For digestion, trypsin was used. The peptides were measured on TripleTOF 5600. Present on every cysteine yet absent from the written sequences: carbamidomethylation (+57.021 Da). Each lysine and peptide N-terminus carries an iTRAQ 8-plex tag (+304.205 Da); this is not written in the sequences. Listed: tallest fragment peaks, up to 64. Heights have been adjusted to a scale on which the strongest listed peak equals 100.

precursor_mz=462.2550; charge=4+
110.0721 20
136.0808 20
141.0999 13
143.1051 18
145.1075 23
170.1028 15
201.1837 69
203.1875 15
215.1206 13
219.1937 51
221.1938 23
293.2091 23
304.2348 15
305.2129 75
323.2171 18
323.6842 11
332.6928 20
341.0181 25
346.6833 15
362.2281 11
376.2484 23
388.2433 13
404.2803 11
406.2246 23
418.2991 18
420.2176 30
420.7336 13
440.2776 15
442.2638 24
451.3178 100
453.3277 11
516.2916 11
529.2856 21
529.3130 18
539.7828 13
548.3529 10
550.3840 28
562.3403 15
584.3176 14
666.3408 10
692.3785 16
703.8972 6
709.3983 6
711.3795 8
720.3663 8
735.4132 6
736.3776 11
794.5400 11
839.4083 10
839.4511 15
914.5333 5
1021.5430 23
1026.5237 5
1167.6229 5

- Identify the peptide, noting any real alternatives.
  HSYFLSGAEVK
ID confidence: high, 99%

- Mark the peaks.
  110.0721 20 imm H
136.0808 20 ?
141.0999 13 ?
143.1051 18 ?
145.1075 23 ?
170.1028 15 ?
201.1837 69 ?
203.1875 15 ?
215.1206 13 ?
219.1937 51 ?
221.1938 23 ?
293.2091 23 ?
304.2348 15 ?
305.2129 75 tag ion
323.2171 18 ?
323.6842 11 ?
332.6928 20 ?
341.0181 25 ?
346.6833 15 b3++
362.2281 11 ?
376.2484 23 ?
388.2433 13 ?
404.2803 11 ?
406.2246 23 ?
418.2991 18 ?
420.2176 30 b4++
420.7336 13 ?
440.2776 15 ?
442.2638 24 b1
451.3178 100 y1
453.3277 11 ?
516.2916 11 ?
529.2856 21 ?
529.3130 18 b2
539.7828 13 b7-H2O++
548.3529 10 ?
550.3840 28 y2
562.3403 15 ?
584.3176 14 b8++
666.3408 10 ?
692.3785 16 b3
703.8972 6 ?
709.3983 6 ?
711.3795 8 ?
720.3663 8 ?
735.4132 6 ?
736.3776 11 ?
794.5400 11 ?
839.4083 10 ?
839.4511 15 b4
914.5333 5 ?
1021.5430 23 b6-H2O
1026.5237 5 ?
1167.6229 5 b8

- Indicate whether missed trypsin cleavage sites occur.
  Missed sites: 0.